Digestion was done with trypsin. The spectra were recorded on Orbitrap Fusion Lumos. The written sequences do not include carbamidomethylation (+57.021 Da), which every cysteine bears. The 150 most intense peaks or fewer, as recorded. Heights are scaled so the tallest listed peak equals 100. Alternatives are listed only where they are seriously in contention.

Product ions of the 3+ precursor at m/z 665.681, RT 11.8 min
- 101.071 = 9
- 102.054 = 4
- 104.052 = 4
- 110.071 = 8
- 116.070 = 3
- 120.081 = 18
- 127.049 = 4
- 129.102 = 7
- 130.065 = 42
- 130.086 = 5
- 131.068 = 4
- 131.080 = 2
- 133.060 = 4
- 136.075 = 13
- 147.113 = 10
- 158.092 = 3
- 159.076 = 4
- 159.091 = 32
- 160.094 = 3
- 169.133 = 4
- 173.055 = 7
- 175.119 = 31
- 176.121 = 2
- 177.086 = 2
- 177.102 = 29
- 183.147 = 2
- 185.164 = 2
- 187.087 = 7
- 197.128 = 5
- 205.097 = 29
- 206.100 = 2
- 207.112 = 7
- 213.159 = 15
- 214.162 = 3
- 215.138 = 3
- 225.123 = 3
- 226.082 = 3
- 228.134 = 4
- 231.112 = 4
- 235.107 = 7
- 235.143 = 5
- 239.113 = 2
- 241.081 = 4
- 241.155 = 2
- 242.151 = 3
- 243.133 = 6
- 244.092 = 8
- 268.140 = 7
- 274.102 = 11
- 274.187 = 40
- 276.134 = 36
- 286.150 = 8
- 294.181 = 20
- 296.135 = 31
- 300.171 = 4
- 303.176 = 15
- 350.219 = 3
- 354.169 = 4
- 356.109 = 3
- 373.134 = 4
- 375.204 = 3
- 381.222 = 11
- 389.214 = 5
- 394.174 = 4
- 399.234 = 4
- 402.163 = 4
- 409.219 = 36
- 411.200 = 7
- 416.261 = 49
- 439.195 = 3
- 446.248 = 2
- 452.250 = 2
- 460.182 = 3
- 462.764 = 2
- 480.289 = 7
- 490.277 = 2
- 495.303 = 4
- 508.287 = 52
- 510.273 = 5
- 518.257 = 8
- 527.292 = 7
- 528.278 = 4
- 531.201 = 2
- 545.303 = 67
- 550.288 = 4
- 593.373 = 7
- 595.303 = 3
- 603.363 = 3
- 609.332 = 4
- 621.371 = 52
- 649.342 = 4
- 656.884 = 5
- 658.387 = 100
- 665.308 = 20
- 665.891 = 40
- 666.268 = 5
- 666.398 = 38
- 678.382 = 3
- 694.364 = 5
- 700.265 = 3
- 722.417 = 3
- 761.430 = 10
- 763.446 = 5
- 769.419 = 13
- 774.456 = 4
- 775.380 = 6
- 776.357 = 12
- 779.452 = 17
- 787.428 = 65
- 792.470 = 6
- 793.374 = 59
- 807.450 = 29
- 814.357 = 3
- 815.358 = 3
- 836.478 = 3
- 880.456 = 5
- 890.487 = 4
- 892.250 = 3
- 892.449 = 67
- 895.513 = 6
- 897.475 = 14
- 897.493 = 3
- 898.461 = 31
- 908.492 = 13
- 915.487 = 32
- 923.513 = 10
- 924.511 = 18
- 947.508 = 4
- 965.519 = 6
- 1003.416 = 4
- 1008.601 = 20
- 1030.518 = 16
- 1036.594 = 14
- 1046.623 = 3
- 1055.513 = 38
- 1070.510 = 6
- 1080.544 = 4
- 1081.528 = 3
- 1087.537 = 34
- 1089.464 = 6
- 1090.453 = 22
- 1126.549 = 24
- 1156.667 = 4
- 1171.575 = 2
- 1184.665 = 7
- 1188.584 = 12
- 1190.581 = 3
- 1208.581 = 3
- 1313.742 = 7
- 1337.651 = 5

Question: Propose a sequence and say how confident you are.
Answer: GTHIVLWTGDQELELQR - 0.99

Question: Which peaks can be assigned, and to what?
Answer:
- immonium Q, 101.071
- immonium E, 102.054
- immonium H, 110.071
- a2, 131.080
- y1-NH3, 158.092
- b2, 159.076
- immonium W, 159.091
- immonium W iso1, 160.094
- int(GD), 173.055
- y1, 175.119
- y1 iso1, 176.121
- int(IV-CO), 185.164
- int(IV), 213.159
- int(IV) iso1, 214.162
- int(EL-CO), 215.138
- int(EL-H2O), 225.123
- int(TH), 239.113
- int(LQ), 242.151
- int(EL), 243.133
- int(DQ), 244.092
- a3, 268.140
- int(TGD), 274.102
- y2-NH3, 286.150
- b3, 296.135
- int(LW), 300.171
- y2, 303.176
- int(HIV), 350.219
- int(DQE), 373.134
- a4, 381.222
- y3-NH3, 399.234
- int(TGDQ), 402.163
- b4, 409.219
- y3, 416.261
- int(WTGD), 460.182
- a5, 480.289
- b5-H2O, 490.277
- b5, 508.287
- y4-H2O, 527.292
- y4-NH3, 528.278
- y4, 545.303
- a6, 593.373
- b6-H2O, 603.363
- b6, 621.371
- y5, 658.387
- y6-H2O, 769.419
- a7, 779.452
- y6, 787.428
- b7, 807.450
- b8-H2O, 890.487
- y7-H2O, 897.475
- y7-NH3, 898.461
- b8, 908.492
- y7, 915.487
- b9-H2O, 947.508
- b9, 965.519
- y8, 1030.518
- y9-NH3, 1070.510
- b10, 1080.544
- y9, 1087.537
- y10, 1188.584
- b12, 1337.651

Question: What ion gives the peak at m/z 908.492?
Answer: m/z 908.492 is assigned as b8, that is, the first 8 residues (GTHIVLWT), charge 1+.